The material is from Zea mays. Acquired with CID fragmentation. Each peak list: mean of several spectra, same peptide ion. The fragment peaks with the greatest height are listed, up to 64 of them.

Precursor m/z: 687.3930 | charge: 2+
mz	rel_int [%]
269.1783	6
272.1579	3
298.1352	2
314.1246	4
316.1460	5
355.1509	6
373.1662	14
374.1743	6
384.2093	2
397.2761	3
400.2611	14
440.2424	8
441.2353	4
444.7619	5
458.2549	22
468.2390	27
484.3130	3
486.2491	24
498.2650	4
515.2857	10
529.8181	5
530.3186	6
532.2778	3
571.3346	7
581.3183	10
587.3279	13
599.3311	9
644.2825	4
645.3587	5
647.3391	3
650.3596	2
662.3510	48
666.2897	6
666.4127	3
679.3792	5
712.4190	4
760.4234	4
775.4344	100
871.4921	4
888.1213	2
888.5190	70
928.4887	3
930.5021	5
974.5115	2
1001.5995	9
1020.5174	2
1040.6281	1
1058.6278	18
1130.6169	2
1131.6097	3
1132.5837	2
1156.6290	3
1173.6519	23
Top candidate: SIDGLILFDRPK
ID confidence: 99%
Modifications: none | Chemical formula: C63H104N16O18 | Backbone bonds with an ion: 9 of 11
Peak identities: [(298.1352, "b3-H2O"), (316.1460, "b3"), (373.1662, "b4"), (374.1743, "b4 isotope"), (397.2761, "int. GLIL"), (400.2611, "y3"), (444.7619, "y7++"), (458.2549, "a5"), (468.2390, "b5-H2O"), (486.2491, "b5"), (498.2650, "y4-NH3"), (515.2857, "y4"), (529.8181, "y9++"), (530.3186, "y9++ isotope"), (532.2778, "int. LFDR"), (571.3346, "a6"), (581.3183, "b6-H2O"), (587.3279, "y10++"), (599.3311, "b6"), (662.3510, "y5"), (712.4190, "b7"), (775.4344, "y6"), (871.4921, "y7-NH3"), (888.5190, "y7"), (974.5115, "b9"), (1001.5995, "y8"), (1058.6278, "y9"), (1130.6169, "b10"), (1156.6290, "y10-NH3"), (1173.6519, "y10")]